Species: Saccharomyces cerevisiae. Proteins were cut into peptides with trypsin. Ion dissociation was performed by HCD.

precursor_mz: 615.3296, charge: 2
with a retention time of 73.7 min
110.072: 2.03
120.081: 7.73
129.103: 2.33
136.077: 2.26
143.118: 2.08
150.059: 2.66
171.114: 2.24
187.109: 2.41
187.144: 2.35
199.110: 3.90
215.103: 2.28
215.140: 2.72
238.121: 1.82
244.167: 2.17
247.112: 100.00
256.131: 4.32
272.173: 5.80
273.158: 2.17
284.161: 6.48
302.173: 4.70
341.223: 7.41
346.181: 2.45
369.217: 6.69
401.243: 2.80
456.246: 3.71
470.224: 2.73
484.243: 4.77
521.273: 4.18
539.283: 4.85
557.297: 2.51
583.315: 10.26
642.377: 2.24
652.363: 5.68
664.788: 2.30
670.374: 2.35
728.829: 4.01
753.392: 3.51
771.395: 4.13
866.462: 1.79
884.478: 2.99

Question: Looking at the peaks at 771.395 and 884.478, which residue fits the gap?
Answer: The match is leucine or isoleucine (L/I): gap 113.083, residue mass 113.084.

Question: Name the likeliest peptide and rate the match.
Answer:
- VDPTGISTIVPM (confidence 99%)

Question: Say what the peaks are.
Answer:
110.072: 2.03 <unknown>
120.081: 7.73 <unknown>
129.103: 2.33 <unknown>
136.077: 2.26 <unknown>
143.118: 2.08 <int. GI-28>
150.059: 2.66 <y_1>
171.114: 2.24 <int. GI>
187.109: 2.41 <a_2>
187.144: 2.35 <int. TI-28>
199.110: 3.90 <int. PT>
215.103: 2.28 <b_2>
215.140: 2.72 <int. TI>
238.121: 1.82 <int. PTG-18>
244.167: 2.17 <unknown>
247.112: 100.00 <y_2>
256.131: 4.32 <int. PTG>
272.173: 5.80 <unknown>
273.158: 2.17 <unknown>
284.161: 6.48 <a_3>
302.173: 4.70 <int. IST>
341.223: 7.41 <unknown>
346.181: 2.45 <y_3>
369.217: 6.69 <int. PTGI>
401.243: 2.80 <int. STIV>
456.246: 3.71 <int. PTGIS>
470.224: 2.73 <b_5>
484.243: 4.77 <unknown>
521.273: 4.18 <unknown>
539.283: 4.85 <unknown>
557.297: 2.51 <int. PTGIST>
583.315: 10.26 <b_6>
642.377: 2.24 <unknown>
652.363: 5.68 <unknown>
664.788: 2.30 <unknown>
670.374: 2.35 <unknown>
728.829: 4.01 <unknown>
753.392: 3.51 <b_8-18>
771.395: 4.13 <b_8>
866.462: 1.79 <b_9-18>
884.478: 2.99 <b_9>